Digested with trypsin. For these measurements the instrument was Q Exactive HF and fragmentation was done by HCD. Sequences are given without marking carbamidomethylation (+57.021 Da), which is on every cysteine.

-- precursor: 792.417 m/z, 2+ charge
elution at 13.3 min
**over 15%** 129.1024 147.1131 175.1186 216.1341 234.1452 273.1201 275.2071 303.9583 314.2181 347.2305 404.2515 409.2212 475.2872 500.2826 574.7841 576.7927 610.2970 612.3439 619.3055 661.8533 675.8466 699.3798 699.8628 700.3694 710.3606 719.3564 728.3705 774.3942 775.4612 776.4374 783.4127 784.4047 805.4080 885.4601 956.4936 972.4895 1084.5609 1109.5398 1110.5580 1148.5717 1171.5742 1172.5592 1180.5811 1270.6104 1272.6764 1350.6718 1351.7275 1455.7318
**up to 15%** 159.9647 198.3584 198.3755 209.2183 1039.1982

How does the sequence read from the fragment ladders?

With m/z 792.417 and charge 2+, the precursor has a neutral mass of 1582.819 Da.

Starting from water plus a proton (19.018), the y series reads from the C-terminus:
y1 147.1131: +128.0953 = K
y2 234.1452: +87.0321 = S
y3 347.2305: +113.0853 = L/I
y4 404.2515: +57.0210 = G
y5 475.2872: +71.0357 = A
y6 612.3439: +137.0567 = H
y? 956.4936: +344.1497 = a gap that this step does not resolve
y? 1084.5609: +128.0673 = Q
y? 1270.6104: +186.0495 = a gap consistent with A + D, or E + G
y? 1455.7318: +185.1214 = a gap consistent with G + K
Gap from the last y ion to MH+: 128.09 = K

b series (read from the N-terminus; start 1.007, a proton):
b? 314.2181: +313.2108 = a gap that this step does not resolve
b? 500.2826: +186.0645 = a gap consistent with W, or A + D, or E + G
b? 699.3798: +199.0972 = a gap consistent with A + Q
b? 885.4601: +186.0803 = W
b? 972.4895: +87.0294 = S
b? 1109.5398: +137.0503 = H
b? 1180.5811: +71.0413 = A
b? 1350.6718: +170.0907 = a gap consistent with A + V, or G + L/I
From the final b ion to the full peptide (MH+, water subtracted): 215.14 = a gap consistent with K + S

b 699.3798 plus y 956.4936 differs from the neutral mass plus two protons by 71.04 = A

Putting the steps together: K<gap 185.1214><gap 186.0645>QAWSHAGLSK. This is not a full sequence. Read L as L or I.

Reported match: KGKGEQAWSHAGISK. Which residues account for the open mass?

The gap of 185.1214 is GK, calculated 185.116.
The gap of 186.0645 is GE, calculated 186.064.
The peptide's calculated mass is 1582.822 Da.

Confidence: firm, 99%
Annotation:
- 129.1024: y(1)-H2O+
- 147.1131: y(1)+
- 216.1341: y(2)-H2O+
- 234.1452: y(2)+
- 314.2181: b(3)+
- 347.2305: y(3)+
- 404.2515: y(4)+
- 475.2872: y(5)+
- 500.2826: b(5)+
- 610.2970: b(12)-H2O++
- 612.3439: y(6)+
- 619.3055: b(12)++
- 675.8466: b(13)++
- 699.3798: b(7)+
- 699.8628: y(13)++
- 710.3606: b(14)-H2O++
- 719.3564: b(14)++
- 728.3705: y(14)++
- 783.4127: precursor-H2O++
- 885.4601: b(8)+
- 956.4936: y(9)+
- 972.4895: b(9)+
- 1084.5609: y(10)+
- 1109.5398: b(10)+
- 1180.5811: b(11)+
- 1270.6104: y(12)+
- 1350.6718: b(13)+
- 1455.7318: y(14)+